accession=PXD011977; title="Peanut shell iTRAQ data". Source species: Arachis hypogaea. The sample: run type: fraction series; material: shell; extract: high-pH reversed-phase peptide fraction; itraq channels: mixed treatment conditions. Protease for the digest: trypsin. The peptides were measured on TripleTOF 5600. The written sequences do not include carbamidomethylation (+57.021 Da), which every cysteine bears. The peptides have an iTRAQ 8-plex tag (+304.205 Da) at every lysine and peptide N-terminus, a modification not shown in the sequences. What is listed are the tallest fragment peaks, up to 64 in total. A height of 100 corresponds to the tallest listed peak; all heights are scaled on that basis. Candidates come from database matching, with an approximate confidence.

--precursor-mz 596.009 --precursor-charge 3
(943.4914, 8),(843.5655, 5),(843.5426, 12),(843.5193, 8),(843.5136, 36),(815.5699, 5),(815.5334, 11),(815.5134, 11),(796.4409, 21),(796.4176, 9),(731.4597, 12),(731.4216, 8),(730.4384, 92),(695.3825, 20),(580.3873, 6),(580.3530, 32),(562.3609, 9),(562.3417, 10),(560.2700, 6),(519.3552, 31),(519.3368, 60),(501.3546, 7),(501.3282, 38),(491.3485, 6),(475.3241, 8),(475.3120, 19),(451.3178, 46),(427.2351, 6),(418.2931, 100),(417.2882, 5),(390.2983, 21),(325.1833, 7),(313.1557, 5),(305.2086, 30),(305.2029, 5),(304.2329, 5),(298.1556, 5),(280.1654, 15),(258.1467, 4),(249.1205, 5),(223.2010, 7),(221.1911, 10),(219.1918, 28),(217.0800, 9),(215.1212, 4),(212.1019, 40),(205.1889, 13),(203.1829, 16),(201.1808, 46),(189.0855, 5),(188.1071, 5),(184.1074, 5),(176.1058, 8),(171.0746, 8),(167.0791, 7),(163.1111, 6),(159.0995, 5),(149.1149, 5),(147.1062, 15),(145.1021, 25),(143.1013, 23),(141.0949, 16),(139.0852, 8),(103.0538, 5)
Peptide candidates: {"ITPNLFTDEK": "99%"}
Chemical formula: C67[13C]14H132N18[15N]2O24
Calculated mass: 1785.0134 Da
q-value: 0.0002
Precursor neutral mass: 1785.005 Da
Stretches of unproven order: P3-N4
What each peak is: 418.2931 b1; 730.4384 b4; 519.3368 b2; 451.3178 y1; 212.1019 int PN; 501.3282 b2-H2O; 580.3530 y2; 305.2086 whole tag; 796.4409 y4; 390.2983 a1; 695.3825 y3; 562.3417 y2-H2O; 217.0800 int TD; 943.4914 y5; 843.5193 b5; 325.1833 int PNL; 491.3485 a2; 249.1205 int FT; 189.0855 int TD-CO; 184.1074 int PN-CO